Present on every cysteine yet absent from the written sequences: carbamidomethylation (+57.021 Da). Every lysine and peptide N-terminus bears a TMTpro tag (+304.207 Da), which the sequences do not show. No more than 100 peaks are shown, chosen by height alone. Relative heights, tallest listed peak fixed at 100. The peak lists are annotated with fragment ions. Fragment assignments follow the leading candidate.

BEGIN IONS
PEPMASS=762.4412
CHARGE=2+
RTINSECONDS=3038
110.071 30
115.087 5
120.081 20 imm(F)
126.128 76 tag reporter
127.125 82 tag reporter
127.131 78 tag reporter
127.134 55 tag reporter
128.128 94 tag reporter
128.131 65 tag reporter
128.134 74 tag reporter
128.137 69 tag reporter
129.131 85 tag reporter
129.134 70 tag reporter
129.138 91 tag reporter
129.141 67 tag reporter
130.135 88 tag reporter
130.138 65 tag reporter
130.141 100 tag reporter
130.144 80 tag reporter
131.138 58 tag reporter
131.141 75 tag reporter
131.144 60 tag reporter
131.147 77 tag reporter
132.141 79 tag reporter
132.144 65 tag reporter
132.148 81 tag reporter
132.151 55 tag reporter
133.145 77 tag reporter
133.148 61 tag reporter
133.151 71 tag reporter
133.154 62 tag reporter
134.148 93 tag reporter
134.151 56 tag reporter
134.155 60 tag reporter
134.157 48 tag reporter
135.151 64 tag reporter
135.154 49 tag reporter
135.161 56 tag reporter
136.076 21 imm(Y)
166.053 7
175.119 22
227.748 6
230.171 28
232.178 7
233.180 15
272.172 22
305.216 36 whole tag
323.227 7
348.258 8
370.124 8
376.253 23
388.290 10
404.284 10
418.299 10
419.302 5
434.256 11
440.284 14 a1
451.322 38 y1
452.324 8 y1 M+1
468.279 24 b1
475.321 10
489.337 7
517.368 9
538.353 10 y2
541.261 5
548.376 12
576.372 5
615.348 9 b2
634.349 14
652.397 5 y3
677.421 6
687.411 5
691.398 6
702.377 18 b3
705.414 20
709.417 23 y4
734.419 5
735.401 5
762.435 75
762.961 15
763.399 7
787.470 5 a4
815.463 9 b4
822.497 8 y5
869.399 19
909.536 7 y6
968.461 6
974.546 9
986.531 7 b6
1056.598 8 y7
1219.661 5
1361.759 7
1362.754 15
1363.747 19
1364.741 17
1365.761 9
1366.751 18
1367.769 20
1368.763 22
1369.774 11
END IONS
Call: YFSLGNSK
Confidence: very strong
Elemental formula: C58[13C]14H112N12[15N]4O19
Share of listed intensity explained: 82%
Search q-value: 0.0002
Organism: Homo sapiens
Order not shown by the fragments: none

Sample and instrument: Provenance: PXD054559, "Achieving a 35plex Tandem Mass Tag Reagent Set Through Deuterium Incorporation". The material is from Homo sapiens. The study extends TMTpro isobaric tagging to a 35-plex set by adding deuterium-containing reporter variants, normalising non-deuterated and deuterated channels as separate sub-plexes joined by a bridge channel. The approach was applied to compare protein expression between human cell lines and to a cysteine chemoproteomics experiment for compounds binding Pin1 cysteine-113. The sample: material: cells. Enzymatic digestion was performed using trypsin. Precursors were fragmented using HCD.